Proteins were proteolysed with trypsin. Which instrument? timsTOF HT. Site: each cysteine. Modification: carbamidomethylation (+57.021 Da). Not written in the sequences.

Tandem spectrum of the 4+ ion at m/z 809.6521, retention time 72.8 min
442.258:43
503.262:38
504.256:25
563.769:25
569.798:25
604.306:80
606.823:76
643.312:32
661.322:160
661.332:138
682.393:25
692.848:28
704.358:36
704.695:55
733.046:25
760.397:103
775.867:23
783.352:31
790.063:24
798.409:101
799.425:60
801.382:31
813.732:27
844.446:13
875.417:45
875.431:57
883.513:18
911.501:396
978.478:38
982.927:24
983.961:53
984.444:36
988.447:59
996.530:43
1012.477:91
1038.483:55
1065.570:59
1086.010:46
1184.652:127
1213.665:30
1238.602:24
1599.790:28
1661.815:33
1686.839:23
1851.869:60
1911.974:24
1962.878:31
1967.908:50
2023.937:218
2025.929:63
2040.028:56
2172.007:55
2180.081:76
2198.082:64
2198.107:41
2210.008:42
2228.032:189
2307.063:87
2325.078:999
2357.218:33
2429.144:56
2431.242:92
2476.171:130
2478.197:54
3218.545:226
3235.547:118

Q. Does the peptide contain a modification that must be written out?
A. Nope.

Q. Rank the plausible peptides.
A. YHVVALDLPGFGDSSKPQQASYDVGTQAER (99%)

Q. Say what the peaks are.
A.
503.262,y4
604.306,y5
606.823,b11 2+
643.312,y6-H2O
661.322,y6
692.848,b13 2+
704.358,b20 3+
704.695,b20 3+ M+1
760.397,y7
798.409,b7
875.417,y8
911.501,b8
983.961,y18 2+
1012.477,y19 2+
1038.483,y9
1065.570,b10
1086.010,y20 2+
1238.602,b23 2+
1686.839,b16
1851.869,y17
1911.974,b18
2023.937,y19
2040.028,b19
2180.081,b21-H2O
2198.082,b21
2210.008,y21-H2O
2228.032,y21
2307.063,y22-H2O
2325.078,y22
2476.171,b23

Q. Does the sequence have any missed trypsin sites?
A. Missed sites: 0.

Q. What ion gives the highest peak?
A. m/z 2325.078 is labelled y22, which refers to the last 22 residues (PGFGDSSKPQQASYDVGTQAER), charge 1+.